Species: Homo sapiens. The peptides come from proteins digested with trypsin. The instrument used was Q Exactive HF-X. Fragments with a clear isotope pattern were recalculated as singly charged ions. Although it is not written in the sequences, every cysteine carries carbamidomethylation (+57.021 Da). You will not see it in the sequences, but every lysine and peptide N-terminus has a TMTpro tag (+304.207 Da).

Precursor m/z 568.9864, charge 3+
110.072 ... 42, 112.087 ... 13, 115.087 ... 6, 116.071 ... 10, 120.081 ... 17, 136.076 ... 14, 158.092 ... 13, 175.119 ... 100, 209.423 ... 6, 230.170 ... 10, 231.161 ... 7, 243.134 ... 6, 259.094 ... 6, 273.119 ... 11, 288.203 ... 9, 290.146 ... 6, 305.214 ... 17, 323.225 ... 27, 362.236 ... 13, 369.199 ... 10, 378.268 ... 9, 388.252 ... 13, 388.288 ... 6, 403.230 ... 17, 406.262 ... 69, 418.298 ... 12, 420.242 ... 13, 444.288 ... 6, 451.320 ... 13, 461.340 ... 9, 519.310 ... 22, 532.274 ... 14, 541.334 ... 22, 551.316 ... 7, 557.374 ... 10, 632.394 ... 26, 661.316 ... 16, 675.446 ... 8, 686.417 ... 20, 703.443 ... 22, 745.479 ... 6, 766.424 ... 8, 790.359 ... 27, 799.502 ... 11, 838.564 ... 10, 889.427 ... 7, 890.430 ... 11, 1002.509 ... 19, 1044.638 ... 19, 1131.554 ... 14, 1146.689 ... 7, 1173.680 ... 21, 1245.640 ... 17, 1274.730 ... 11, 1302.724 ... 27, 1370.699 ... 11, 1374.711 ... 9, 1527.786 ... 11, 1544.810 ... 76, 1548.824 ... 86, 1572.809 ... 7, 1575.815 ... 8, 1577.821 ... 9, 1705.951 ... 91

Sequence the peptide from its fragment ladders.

A precursor at m/z 568.9864 with charge 3+ means a neutral mass of 1703.937 Da.

y series, read from the C-terminus, starting from water plus a proton (19.018):
y1 175.119: +156.101 = R
y2 290.146: +115.027 = D
y3 403.230: +113.084 = L/I
y4 532.274: +129.044 = E
y5 661.316: +129.042 = E
y6 790.359: +129.043 = E
y7 889.427: +99.068 = V
y8 1002.509: +113.082 = L/I
y9 1131.554: +129.045 = a gap consistent with E
Mass difference, last y ion to MH+: 573.39 = perhaps L/I + R, after taking off the terminal +304.21 (order unknown)

b-ion series, N-terminus onward, starting at 1.007 (a proton):
b? 703.443: +702.436 = an unresolved gap
b? 1044.638: +341.195 = an unresolved gap
b? 1173.680: +129.042 = E
b? 1302.724: +129.044 = E
Interval from the last b ion to the full peptide (MH+ less H2O): 384.21 = an unresolved gap

These singly charged ions give only part of the sequence: [573.39][129.045]LVEEELDR. L is written for L/I.

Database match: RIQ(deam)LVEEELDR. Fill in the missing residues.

Gap 573.39 -> (tmtpro)-RI (573.392)
Gap 129.045 -> Q(deam) (129.043)
Total: 1703.938 Da calculated, 1703.937 Da from the precursor.

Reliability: 99%
Marked peaks:
- 112.087: imm R-17
- 158.092: y1-17
- 175.119: y1
- 231.161: b1^2+
- 273.119: y2-17
- 290.146: y2
- 305.214: whole tag
- 403.230: y3
- 532.274: y4
- 557.374: b2-17
- 661.316: y5
- 675.446: a3
- 686.417: b3-17
- 703.443: b3
- 790.359: y6
- 799.502: b4-17
- 889.427: y7
- 1002.509: y8
- 1044.638: b6
- 1131.554: y9
- 1173.680: b7
- 1274.730: a8
- 1302.724: b8